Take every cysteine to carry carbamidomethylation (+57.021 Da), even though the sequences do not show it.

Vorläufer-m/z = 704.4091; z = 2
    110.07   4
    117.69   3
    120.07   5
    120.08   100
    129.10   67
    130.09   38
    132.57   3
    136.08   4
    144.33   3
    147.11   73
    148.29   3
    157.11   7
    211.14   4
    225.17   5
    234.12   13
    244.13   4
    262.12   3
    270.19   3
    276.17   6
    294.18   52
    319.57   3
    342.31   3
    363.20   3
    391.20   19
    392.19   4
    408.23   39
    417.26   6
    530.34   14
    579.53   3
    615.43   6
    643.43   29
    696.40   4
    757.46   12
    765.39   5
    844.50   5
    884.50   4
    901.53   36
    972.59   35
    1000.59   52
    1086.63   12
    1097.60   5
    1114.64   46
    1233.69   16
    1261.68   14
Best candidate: RIFLINSGVNFK - high
Mods: none
Theoretical neutral mass: 1406.8034 Da
Precursor error: +0.2 ppm
Cleavages seen: 10 of 11
Residues whose order the peaks leave open: R1-I2
Ions assigned: 147.11 -> y1+, 294.18 -> y2+, 408.23 -> y3+, 765.39 -> y7+, 270.19 -> b2+, 417.26 -> b3+, 530.34 -> b4+, 643.43 -> b5+, 757.46 -> b6+, 844.50 -> b7+, 901.53 -> b8+, 1000.59 -> b9+, 1114.64 -> b10+, 129.10 -> y1-H2O+, 130.09 -> y1-NH3+, 276.17 -> y2-H2O+, 391.20 -> y3-NH3+, 1233.69 -> y11-H2O+, 884.50 -> b8-NH3+, 1097.60 -> b10-NH3+, 615.43 -> a5+, 972.59 -> a9+, 234.12 -> int. NF-CO, 244.13 -> int. SGV, 262.12 -> int. NF, 120.08 -> immonium F

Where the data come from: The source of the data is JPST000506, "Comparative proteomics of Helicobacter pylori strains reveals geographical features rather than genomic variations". Conditions of this sample: organism: Helicobacter pylori. Protein cleavage by trypsin.